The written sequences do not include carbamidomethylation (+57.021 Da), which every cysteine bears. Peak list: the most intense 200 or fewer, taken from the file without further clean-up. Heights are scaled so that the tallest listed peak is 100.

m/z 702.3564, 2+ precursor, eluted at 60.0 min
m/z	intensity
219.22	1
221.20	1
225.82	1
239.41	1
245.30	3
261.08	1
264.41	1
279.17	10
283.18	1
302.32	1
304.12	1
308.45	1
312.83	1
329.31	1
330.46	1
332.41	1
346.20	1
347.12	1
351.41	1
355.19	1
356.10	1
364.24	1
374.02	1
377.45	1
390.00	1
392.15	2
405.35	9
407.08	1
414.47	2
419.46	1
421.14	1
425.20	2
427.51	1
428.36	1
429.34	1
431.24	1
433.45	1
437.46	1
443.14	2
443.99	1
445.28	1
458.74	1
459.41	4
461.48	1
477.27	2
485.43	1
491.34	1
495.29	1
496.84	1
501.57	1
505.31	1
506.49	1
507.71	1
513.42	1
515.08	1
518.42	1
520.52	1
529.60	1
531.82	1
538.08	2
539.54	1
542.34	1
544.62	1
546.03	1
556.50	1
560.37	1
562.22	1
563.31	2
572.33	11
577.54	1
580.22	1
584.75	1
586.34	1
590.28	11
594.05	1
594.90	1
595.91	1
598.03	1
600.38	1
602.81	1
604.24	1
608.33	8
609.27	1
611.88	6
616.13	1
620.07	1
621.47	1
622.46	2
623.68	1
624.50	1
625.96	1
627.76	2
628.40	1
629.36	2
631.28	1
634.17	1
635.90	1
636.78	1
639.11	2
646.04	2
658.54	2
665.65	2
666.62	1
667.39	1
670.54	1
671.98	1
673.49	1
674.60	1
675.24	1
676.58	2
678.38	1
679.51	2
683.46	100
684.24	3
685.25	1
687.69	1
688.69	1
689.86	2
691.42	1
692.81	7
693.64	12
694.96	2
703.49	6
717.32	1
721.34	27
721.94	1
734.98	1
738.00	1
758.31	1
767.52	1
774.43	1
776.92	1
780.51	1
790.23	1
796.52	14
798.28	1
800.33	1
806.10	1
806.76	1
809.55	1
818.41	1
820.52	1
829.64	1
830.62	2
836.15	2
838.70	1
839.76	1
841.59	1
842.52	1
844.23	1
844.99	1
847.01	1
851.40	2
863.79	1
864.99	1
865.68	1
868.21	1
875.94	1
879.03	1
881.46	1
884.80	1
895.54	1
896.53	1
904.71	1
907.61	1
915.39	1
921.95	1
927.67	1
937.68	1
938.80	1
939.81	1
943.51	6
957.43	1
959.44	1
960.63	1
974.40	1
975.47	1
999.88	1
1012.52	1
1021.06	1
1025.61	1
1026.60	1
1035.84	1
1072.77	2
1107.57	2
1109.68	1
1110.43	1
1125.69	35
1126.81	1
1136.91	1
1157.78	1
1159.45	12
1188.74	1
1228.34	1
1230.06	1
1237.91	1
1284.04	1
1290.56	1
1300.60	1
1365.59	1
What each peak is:
ion	m/z
y2	279.17
y3	392.15
y6	683.46
y7	796.52
y8	943.51
y9	1072.77
y10	1159.45
b2	245.30
b5	608.33
b6	721.34
b10	1125.69
b11^2+	611.88
b4-H2O	443.14
b5-H2O	590.28
p-H2O^2+	693.64
b4-H2O 13C	443.99
b5 13C	609.27
b10 13C	1126.81
Putative peptide: IMSEFIPGHIPY [0.99]
Chemical formula: C67H98N14O17S
Monoisotopic mass: 1402.6955 Da
Mass error: +1.9 ppm
Source protein: Phosvitin (A0A8K9WUJ9)
Measured neutral mass: 1402.698 Da
Order taken from the database: I1-M2, P7-H9

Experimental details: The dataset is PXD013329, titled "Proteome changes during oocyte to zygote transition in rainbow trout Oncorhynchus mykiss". Taxon: Oncorhynchus mykiss. Digested with trypsin. Fragment spectra were generated by CID and measured on LTQ Orbitrap Elite. Low-resolution MS/MS; allow 0.5 m/z on fragment masses.